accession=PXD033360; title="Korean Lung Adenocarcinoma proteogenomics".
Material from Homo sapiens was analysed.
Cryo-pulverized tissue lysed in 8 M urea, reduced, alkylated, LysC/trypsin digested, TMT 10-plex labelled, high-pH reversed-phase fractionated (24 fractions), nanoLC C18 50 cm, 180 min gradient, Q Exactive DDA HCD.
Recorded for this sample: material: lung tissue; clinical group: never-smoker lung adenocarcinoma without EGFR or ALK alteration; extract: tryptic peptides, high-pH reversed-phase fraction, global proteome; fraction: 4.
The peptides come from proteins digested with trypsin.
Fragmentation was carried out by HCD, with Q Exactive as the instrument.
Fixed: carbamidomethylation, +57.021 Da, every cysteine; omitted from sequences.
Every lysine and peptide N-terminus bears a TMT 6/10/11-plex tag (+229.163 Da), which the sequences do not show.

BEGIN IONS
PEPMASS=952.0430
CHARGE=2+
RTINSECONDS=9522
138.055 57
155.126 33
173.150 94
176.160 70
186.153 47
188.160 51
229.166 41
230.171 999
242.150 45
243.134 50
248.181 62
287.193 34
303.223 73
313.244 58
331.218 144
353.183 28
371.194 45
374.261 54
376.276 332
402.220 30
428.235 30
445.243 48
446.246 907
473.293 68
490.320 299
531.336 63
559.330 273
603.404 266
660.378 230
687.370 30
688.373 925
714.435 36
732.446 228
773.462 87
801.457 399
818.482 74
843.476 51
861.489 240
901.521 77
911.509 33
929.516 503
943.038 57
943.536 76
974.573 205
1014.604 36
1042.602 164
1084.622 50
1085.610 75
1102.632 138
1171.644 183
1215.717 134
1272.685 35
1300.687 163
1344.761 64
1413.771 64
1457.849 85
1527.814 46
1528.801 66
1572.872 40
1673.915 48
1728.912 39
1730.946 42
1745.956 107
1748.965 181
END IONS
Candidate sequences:
1. TDLEIQIEELNK - confident, 99%
Modifications: only the fixed ones | Molecular formula: C78[13C]8H145N17[15N]2O28 | Monoisotopic mass: 1902.0716 Da | Precursor error: -0.1 ppm | Share of listed intensity explained: 86% | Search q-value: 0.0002 | Taxon: Homo sapiens | Precursor neutral mass: 1902.071 Da
Peak annotations: 230.171 = intact tag; 242.150 = internal IQ; 243.134 = internal LE; 303.223 = a1; 331.218 = b1; 353.183 = internal EIQ-H2O; 371.194 = internal EIQ; 376.276 = y1; 428.235 = b2-H2O; 446.246 = b2; 473.293 = y2-NH3; 490.320 = y2; 531.336 = a3; 559.330 = b3; 603.404 = y3; 660.378 = a4; 688.373 = b4; 714.435 = y4-H2O; 732.446 = y4; 773.462 = a5; 801.457 = b5; 843.476 = y5-H2O; 861.489 = y5; 901.521 = a6; 911.509 = b6-H2O; 929.516 = b6; 943.038 = precursor-H2O^2; 943.536 = precursor-NH3^2; 974.573 = y6; 1014.604 = a7; 1042.602 = b7; 1084.622 = y7-H2O; 1085.610 = y7-NH3; 1102.632 = y7; 1171.644 = b8; 1215.717 = y8; 1272.685 = a9; 1300.687 = b9; 1344.761 = y9; 1413.771 = b10; 1457.849 = y10; 1527.814 = b11; 1572.872 = y11